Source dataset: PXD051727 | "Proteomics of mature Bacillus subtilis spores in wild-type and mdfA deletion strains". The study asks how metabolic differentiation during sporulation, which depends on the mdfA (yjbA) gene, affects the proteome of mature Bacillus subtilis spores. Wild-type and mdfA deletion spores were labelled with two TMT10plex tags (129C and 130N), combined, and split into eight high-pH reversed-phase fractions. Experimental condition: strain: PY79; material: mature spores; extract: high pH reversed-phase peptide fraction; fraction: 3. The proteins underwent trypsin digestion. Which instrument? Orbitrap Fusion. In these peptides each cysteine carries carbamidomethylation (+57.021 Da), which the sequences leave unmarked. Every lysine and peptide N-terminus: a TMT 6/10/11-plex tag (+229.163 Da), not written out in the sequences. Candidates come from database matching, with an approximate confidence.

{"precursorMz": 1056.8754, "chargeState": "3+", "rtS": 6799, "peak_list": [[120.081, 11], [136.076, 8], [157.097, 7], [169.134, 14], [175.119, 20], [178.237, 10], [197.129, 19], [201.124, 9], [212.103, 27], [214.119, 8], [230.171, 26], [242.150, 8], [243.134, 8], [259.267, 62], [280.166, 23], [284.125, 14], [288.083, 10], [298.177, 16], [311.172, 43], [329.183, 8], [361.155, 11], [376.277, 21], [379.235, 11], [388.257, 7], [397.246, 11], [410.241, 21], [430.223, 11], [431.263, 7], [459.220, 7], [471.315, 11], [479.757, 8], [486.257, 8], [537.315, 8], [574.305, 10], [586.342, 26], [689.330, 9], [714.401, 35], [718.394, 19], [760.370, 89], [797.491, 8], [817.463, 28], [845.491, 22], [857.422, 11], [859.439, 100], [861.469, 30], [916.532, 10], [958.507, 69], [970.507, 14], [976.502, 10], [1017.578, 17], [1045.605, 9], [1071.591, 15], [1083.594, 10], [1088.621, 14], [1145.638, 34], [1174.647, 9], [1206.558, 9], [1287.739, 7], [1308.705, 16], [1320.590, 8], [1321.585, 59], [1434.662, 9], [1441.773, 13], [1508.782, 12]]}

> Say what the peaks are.
y1 +R = 175.119, y6 = 718.394, y7 +V = 817.463, y8 +V = 916.532, y9 +T = 1017.578, y10 +A = 1088.621, y11 +G = 1145.638, y12 +Y = 1308.705, y14 +AE = 1508.782, b2 +LQ = 471.315, b3 +D = 586.342, b4 +Q = 714.401, b5 +F = 861.469, b6 +N(+0.98) = 976.502, b8 +DD = 1206.558, b9 +D = 1321.585, b10 +L = 1434.662, y10-NH3 = 1071.591, int GATV = 329.183, imm F = 120.081, imm Y = 136.076, tag ion = 230.171

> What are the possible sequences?
* LQDQFN(+0.98)DDDLILAEYGATVVGMEILR: 0.98

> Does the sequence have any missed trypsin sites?
Missed cleavages: none.

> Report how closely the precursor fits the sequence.
We calculate m/z 1056.8706, so the error is +4.6 ppm.